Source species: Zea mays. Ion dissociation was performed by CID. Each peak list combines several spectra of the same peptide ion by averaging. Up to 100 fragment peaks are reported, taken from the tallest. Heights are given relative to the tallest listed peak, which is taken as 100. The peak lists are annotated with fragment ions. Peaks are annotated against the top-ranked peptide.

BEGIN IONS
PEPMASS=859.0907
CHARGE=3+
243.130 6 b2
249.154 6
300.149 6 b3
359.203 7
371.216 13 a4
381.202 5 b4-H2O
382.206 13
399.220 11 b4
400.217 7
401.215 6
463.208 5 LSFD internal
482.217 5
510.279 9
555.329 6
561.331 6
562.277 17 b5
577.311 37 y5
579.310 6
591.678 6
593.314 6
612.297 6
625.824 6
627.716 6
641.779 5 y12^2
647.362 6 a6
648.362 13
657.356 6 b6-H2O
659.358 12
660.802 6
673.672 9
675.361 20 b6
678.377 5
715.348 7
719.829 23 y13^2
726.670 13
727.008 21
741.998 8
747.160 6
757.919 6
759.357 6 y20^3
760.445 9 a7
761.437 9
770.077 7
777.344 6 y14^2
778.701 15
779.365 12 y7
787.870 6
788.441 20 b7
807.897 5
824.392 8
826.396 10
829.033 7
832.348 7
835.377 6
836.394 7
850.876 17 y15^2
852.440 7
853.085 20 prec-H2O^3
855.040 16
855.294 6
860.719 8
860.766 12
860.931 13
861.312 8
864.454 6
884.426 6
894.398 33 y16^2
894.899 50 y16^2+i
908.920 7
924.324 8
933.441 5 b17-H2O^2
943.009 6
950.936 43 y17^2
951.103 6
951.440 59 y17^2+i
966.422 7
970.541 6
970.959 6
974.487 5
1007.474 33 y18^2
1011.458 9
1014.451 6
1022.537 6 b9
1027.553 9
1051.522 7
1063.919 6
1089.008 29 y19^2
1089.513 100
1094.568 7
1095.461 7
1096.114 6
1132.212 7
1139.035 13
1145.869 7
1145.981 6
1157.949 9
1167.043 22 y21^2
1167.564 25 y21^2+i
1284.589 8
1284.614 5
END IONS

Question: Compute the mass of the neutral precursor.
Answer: It is 2574.250 Da, since (m/z − 1.00728) × 3 gives that value.

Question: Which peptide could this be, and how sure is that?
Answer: ELGVYLLSFDRPGYGESDPHPAR 99%